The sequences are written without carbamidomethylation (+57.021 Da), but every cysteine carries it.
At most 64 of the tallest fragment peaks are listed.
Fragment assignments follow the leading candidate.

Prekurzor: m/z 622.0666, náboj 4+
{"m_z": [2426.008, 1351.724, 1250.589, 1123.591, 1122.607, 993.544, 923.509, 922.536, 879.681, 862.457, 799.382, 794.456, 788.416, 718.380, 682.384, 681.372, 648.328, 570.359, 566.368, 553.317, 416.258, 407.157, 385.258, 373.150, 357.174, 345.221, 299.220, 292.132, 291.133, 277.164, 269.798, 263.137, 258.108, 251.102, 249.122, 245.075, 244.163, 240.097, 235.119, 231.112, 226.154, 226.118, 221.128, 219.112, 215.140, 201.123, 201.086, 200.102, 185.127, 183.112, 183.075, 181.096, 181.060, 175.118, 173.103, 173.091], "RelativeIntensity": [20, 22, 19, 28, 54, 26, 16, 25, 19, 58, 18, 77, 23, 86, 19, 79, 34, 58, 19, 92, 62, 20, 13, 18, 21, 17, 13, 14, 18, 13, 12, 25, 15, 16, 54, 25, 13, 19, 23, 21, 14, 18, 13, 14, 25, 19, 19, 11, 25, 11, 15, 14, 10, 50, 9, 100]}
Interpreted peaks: {"y1": 175.118, "y3": 345.221, "y4": 416.258, "y5": 553.317, "y5++": 277.164, "y6": 681.372, "y7": 794.456, "y9": 993.544, "y10": 1122.607, "b2": 173.091, "y14-NH3++": 788.416}
Assignment: TAEDYQALNKDIEAQLQHAGLR as its M+1 isotope (90%)
Modifications: none | Bonds covered: 9 of 21 | Precursor neutral mass: 2484.237 Da (M+1 peak) | Residues whose order the peaks leave open: T1-A2, E3-I12, A14-Q15, G20-L21

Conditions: The sample was obtained from Homo sapiens. Experimental condition: material: colon mucosa biopsy; clinical group: rheumatoid arthritis, gastrointestinal healthy; method: label-free LC-MS/MS, Q Exactive Plus, positive DDA. For digestion, trypsin was used. Peptides were fragmented with HCD.